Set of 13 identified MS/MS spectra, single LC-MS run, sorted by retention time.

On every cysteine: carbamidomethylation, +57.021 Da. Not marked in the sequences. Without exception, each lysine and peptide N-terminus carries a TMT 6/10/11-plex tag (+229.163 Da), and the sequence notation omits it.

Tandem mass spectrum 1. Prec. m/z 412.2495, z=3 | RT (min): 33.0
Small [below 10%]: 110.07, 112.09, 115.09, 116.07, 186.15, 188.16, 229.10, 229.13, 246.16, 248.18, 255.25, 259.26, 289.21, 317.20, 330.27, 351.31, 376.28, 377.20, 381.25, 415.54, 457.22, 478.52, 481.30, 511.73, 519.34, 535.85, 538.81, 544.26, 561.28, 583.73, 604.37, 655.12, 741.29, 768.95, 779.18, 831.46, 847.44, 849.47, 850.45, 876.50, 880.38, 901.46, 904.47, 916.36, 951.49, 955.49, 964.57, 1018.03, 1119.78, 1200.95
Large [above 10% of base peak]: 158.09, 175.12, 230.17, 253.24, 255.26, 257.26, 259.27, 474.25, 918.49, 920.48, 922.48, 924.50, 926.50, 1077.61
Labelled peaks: y1 175.12, y2 246.16, y3 377.20, y4 474.25, y5 561.28, b1 317.20, b3^2+ 381.25, y1-NH3 158.09, y2-NH3 229.13, y4-NH3 457.22, y5-NH3 544.26, a1 289.21, imm R-NH3 112.09, tag ion 230.17
Peptide call: SKSPMAR
Chance of being right: 0.90
Molecular formula: C47[13C]8H97N13[15N]2O14S | Explained intensity: 18%

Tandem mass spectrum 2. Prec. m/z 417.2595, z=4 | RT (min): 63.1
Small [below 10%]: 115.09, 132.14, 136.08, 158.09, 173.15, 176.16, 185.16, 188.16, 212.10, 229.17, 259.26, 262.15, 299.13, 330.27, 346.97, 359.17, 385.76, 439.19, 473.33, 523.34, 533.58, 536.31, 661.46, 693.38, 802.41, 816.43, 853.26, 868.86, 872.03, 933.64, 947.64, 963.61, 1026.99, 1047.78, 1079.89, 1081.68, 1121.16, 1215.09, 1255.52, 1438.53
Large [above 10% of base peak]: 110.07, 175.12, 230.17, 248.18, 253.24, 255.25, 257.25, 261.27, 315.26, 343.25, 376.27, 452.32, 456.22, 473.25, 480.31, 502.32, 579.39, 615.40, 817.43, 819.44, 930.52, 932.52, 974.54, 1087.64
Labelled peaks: y1 175.12, y2 262.15, y4 473.25, y8 1087.64, b1 343.25, b2 480.31, b3 579.39, y1-NH3 158.09, y3-NH3 359.17, y4-NH3 456.22, a1 315.26, a2 452.32, internal-PN 212.10, internal-PNS 299.13, internal-SGK 502.32, internal-LSGK 615.40, imm H 110.07, tag ion 230.17
Peptide call: LHVLSGKPNSR
Chance of being right: 0.99
Molecular formula: C68[13C]8H130N20[15N]2O19 | Explained intensity: 51%

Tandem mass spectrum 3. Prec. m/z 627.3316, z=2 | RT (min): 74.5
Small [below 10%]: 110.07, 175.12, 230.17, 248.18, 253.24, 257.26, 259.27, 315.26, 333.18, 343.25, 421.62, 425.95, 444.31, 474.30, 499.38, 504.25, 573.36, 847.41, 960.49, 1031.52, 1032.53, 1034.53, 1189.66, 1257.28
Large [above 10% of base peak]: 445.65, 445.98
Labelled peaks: y1 175.12, b1 343.25, b2 474.30, b3 573.36, y9-CH4SO 847.41, a1 315.26, tag ion 230.17
Peptide call: LMVSM(ox)ASGGR
Chance of being right: 0.90
Molecular formula: C48[13C]4H93N14[15N]O16S2 | Explained intensity: 8%

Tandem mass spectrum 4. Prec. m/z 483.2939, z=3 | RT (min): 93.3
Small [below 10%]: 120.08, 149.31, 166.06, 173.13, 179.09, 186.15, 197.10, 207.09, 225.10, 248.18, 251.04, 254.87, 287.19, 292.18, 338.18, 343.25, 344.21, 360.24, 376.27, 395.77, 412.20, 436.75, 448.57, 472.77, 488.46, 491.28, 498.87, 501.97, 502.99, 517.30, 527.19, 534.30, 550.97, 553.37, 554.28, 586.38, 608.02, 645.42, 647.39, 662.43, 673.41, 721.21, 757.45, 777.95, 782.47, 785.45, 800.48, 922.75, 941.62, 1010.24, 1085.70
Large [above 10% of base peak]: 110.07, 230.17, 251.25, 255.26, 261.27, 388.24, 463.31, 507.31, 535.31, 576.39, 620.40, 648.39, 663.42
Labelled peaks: y1 376.27, y2 463.31, y3 576.39, y4 663.42, y5 800.48, b1 287.19, b2 388.24, b3 535.31, b4 648.39, b5 785.45, y4-H2O 645.42, y5-H2O 782.47, b3-H2O 517.30, a2 360.24, a3 507.31, a4 620.40, a5 757.45, internal-HS-CO 197.10, internal-HS-H2O 207.09, internal-HS 225.10, internal-IHS 338.18, imm H 110.07, imm F 120.08, tag ion 230.17
Peptide call: GTFIHSLSK
Chance of being right: 0.99
Molecular formula: C61[13C]8H112N14[15N]2O17 | Explained intensity: 77%

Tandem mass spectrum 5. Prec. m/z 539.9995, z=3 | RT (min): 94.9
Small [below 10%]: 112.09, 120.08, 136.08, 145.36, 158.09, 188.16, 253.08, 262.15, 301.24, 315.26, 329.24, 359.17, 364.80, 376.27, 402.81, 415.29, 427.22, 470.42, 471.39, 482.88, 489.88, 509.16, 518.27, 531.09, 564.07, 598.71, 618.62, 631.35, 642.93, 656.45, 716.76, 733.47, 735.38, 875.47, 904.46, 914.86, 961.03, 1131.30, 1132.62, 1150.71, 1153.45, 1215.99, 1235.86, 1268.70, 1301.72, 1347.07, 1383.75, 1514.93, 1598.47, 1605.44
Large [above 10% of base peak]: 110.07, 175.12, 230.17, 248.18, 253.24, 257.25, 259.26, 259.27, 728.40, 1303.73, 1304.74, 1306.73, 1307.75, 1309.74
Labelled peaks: y1 175.12, y2 262.15, y5 518.27, y6 631.35, y7 728.40, y8 875.47, b1 329.24, y1-NH3 158.09, y3-NH3 359.17, a1 301.24, imm R-NH3 112.09, imm F 120.08, tag ion 230.17
Peptide call: VGKFPLAANSR
Chance of being right: 0.90
Molecular formula: C68[13C]8H126N18[15N]2O18 | Explained intensity: 20%

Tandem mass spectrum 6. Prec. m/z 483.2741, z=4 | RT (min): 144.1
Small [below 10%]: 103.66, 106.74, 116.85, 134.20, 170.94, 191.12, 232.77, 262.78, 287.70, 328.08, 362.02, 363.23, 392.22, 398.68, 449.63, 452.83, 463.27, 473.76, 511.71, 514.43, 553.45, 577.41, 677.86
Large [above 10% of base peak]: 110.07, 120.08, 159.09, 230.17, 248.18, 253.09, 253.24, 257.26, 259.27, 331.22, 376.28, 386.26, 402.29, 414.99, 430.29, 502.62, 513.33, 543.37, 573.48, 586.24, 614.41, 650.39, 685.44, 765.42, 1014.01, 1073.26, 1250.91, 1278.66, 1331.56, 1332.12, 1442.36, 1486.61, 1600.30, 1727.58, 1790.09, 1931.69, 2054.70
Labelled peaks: y1 376.28, y2 513.33, y3 650.39, y4 765.42, b1 331.22, b2 430.29, b3 543.37, b4 614.41, b5 685.44, a2 402.29, internal-DH 253.09, internal-FWDH 586.24, imm H 110.07, imm F 120.08, imm W 159.09, tag ion 230.17
Peptide call: TVIAAFFWDHHK
Chance of being right: 0.99
Molecular formula: C88[13C]8H138N20[15N]2O20 | Explained intensity: 56%

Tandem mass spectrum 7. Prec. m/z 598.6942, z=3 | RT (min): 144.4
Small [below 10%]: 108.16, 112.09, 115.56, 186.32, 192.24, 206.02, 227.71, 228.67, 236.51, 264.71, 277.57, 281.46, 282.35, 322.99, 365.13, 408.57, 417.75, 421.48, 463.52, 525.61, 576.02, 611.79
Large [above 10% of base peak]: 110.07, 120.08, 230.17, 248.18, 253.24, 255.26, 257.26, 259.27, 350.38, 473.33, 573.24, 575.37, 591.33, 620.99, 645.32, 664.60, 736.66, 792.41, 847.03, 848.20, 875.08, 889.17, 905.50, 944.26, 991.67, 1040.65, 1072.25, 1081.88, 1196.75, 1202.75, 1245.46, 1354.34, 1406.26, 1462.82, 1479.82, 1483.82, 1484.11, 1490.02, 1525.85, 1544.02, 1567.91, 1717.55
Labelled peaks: y2 473.33, y8 1202.75, b5 792.41, b6 905.50, imm R-NH3 112.09, imm F 120.08, tag ion 230.17
Peptide call: SQFAEIFLRPK
Chance of being right: 0.90
Molecular formula: C79[13C]8H138N18[15N]2O20 | Explained intensity: 17%

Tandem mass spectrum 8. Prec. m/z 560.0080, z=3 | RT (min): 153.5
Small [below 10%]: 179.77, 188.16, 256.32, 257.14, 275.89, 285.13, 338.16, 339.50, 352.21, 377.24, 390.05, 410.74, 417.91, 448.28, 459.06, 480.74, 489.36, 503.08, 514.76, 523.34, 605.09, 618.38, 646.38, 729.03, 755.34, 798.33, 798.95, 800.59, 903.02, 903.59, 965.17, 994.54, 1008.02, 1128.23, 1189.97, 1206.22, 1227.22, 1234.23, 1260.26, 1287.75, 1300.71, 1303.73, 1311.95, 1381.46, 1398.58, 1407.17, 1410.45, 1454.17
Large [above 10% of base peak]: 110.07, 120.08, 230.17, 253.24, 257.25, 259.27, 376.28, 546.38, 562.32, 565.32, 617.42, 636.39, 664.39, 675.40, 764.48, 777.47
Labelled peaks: y1 376.28, y2 489.36, y3 546.38, y4 617.42, y5 764.48, b1 377.24, b3 565.32, b4 664.39, b5 777.47, b4-H2O 646.38, a4 636.39, internal-HF-CO 257.14, internal-HF 285.13, imm H 110.07, imm F 120.08, tag ion 230.17
Peptide call: FTSVIHFAGLK
Chance of being right: 0.99
Molecular formula: C75[13C]8H130N16[15N]2O18 | Explained intensity: 59%

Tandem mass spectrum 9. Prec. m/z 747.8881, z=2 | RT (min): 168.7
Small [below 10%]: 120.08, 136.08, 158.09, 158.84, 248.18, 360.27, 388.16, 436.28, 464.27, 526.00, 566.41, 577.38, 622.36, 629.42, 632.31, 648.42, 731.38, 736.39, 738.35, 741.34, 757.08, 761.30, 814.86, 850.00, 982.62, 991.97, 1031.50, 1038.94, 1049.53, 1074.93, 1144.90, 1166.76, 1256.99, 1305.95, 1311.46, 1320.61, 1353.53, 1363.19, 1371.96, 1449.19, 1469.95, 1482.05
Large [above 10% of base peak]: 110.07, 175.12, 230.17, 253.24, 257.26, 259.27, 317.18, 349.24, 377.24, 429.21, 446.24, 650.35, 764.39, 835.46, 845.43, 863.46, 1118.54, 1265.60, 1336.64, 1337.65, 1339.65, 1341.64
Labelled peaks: y1 175.12, y4 446.24, y5 632.31, y6 731.38, y7 845.43, y8 1031.50, y9 1118.54, b1 377.24, b2 464.27, b3 650.35, b4 764.39, b5 863.46, y1-NH3 158.09, y4-NH3 429.21, a1 349.24, a2 436.28, a3 622.36, a4 736.39, a5 835.46, internal-SWN 388.16, imm F 120.08, tag ion 230.17
Peptide call: FSWNVWPSSR
Chance of being right: 0.99
Molecular formula: C68[13C]4H100N17[15N]O17 | Explained intensity: 37%

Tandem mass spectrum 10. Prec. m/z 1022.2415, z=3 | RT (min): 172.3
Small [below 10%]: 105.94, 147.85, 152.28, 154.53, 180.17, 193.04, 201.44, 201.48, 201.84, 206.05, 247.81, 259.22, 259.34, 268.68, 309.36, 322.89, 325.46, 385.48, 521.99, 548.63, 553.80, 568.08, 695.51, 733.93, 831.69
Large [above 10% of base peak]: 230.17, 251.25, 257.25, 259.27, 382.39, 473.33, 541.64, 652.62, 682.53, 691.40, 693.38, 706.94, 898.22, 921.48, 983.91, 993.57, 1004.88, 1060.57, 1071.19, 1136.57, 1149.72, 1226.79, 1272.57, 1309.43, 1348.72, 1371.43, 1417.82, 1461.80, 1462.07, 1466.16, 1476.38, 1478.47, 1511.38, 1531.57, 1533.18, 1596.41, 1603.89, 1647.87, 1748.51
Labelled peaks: y2 473.33, y4 691.40, y8 1060.57, y9 1417.82, y10 1603.89, b5 693.38, b7 921.48, b9 1136.57, b11 1348.72, b12 1461.80, b13 1647.87, tag ion 230.17
Peptide call: FATGSIDTNIVIWKPSQGMSPK
Chance of being right: 0.90
Molecular formula: C131[13C]12H229N30[15N]3O38S | Explained intensity: 36%

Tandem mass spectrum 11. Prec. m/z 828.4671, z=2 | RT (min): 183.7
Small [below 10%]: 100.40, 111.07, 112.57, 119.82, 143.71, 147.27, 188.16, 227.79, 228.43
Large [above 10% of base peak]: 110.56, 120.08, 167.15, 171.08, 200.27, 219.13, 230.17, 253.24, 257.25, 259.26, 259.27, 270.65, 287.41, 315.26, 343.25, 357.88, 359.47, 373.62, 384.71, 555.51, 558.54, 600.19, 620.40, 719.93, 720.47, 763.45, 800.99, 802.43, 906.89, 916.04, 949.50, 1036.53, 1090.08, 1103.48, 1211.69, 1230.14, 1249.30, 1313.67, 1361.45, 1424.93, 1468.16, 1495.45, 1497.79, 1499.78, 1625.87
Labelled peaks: y3 620.40, y9 1313.67, b1 343.25, b5 802.43, b6 949.50, b7 1036.53, a1 315.26, imm F 120.08, tag ion 230.17
Peptide call: IACLDFSLMK
Chance of being right: 0.90
Molecular formula: C69[13C]8H128N14[15N]2O19S2 | Explained intensity: 25%

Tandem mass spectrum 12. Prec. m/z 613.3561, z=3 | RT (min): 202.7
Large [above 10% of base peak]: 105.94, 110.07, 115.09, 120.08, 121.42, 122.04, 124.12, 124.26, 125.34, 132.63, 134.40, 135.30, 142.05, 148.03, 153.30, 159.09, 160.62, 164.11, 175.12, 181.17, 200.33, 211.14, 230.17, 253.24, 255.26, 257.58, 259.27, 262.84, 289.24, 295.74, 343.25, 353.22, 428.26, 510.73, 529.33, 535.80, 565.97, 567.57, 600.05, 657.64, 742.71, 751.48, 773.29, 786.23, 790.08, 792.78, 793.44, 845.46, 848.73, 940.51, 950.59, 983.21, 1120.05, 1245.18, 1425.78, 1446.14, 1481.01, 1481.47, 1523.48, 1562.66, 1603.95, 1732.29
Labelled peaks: y1 175.12, y4 428.26, y7 751.48, b1 343.25, b2 529.33, b6 940.51, imm F 120.08, imm W 159.09, tag ion 230.17
Peptide call: IWPQGEFPLIPVGR
Chance of being right: 0.90
Molecular formula: C86[13C]4H137N20[15N]O20 | Explained intensity: 25%

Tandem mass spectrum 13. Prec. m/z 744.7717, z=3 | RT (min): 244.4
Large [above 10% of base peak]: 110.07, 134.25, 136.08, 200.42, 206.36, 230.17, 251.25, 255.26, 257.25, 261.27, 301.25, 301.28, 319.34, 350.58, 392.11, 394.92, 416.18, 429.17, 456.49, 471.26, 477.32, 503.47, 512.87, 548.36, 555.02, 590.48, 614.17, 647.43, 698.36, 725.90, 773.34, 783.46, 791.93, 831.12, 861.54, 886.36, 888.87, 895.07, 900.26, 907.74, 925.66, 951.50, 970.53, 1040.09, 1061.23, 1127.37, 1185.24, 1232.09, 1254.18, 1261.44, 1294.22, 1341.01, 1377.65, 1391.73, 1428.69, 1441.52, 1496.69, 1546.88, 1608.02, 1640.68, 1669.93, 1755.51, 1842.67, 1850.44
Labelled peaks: y2 477.32, y3 548.36, y4 647.43, b5 698.36, b8-H2O 951.50, imm Y 136.08, tag ion 230.17
Peptide call: QDPAGLASYLLQVVATK
Chance of being right: 0.90
Molecular formula: C96[13C]8H172N22[15N]2O29 | Explained intensity: 13%

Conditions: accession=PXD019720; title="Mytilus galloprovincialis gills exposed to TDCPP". The sample was prepared from Mytilus galloprovincialis. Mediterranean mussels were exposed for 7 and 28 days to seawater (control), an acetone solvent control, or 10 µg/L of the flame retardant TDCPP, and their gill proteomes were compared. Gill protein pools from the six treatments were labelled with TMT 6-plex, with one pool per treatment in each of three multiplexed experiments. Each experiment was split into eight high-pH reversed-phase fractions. Conditions of this sample: run type: fraction series; material: gills; mixed conditions: control, solvent control (acetone) and TDCPP 10 µg/L at 7 and 28 days; extract: high pH reversed-phase peptide fraction; fraction: fraction 8. The peptides result from digestion with trypsin. The instrument used was LTQ Orbitrap Elite.